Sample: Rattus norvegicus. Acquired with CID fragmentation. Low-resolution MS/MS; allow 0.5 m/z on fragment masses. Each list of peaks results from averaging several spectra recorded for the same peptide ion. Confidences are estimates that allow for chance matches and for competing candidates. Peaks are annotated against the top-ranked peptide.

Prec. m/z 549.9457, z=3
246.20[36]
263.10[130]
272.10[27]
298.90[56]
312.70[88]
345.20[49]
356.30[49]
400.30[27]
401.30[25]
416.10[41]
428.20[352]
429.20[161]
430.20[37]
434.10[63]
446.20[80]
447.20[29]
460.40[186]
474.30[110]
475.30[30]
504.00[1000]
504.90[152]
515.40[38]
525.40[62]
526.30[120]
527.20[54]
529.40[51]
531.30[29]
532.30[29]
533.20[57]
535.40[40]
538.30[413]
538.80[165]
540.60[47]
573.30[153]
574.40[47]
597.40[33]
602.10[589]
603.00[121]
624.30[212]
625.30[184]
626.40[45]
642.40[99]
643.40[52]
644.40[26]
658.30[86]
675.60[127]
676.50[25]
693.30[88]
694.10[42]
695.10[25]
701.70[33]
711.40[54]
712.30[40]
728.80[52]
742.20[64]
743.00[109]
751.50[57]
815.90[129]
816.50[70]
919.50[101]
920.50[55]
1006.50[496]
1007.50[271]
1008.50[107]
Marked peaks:
* 263.10 = b2
* 428.20 = y8^2
* 446.20 = y4
* 447.20 = y4 isotope
* 474.30 = b5-18
* 475.30 = b5-18 isotope
* 504.00 = b10^2
* 529.40 = y10^2
* 573.30 = b6-18
* 574.40 = b6-18 isotope
* 602.10 = b12^2
* 624.30 = y6-18
* 642.40 = y6
* 643.40 = y6 isotope
* 658.30 = b13^2
* 693.30 = y14^2
* 743.00 = y15^2
* 751.50 = b15^2
* 1006.50 = b10
* 1007.50 = b10 isotope
Potential peptides:
#1 YVDGGVSDNVPVLDAK (prob. 0.90)
Calculated monoisotopic mass: 1646.8152 Da | Cleavages seen: 8 of 15 | Residues whose order the peaks leave open: D3-V6, S7-D8, N9-V10, P11-V12, D14-A15